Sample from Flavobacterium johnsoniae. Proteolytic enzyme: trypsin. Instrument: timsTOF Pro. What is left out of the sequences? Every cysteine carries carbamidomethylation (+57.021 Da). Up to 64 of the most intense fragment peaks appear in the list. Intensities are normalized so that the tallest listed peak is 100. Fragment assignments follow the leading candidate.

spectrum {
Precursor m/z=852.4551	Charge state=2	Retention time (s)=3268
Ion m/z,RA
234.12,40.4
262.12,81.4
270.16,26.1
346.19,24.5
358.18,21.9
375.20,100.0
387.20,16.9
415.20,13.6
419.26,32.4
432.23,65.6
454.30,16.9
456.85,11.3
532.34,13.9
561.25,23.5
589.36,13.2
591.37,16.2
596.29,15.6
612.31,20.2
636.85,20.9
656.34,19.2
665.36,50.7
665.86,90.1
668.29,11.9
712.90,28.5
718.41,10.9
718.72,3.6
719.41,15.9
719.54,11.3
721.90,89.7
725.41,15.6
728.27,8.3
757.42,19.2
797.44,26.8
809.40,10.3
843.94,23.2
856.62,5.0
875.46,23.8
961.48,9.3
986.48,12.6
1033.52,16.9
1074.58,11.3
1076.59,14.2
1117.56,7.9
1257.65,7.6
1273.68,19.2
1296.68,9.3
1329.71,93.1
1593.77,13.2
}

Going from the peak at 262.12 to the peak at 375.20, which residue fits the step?
The match is leucine or isoleucine (L/I): gap 113.08, residue mass 113.08.

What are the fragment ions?
y4 at 419.26, y5 at 532.34, y6 at 589.36, y7 at 718.41, y9 at 961.48, y10 at 1074.58, y12^2 at 636.85, y13 at 1329.71, y13^2 at 665.36, y14^2 at 721.90, b2 at 262.12, b3 at 375.20, b4 at 432.23, b9 at 986.48, y13-H2O^2 at 656.34, y14-H2O^2 at 712.90, b3-NH3 at 358.18, b4-NH3 at 415.20, b6-H2O at 612.31, b7-H2O at 725.41, a2 at 234.12, parent-NH3^2 at 843.94

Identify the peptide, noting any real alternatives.
NFLGPTLENEGLGSKK
Conf.: 0.99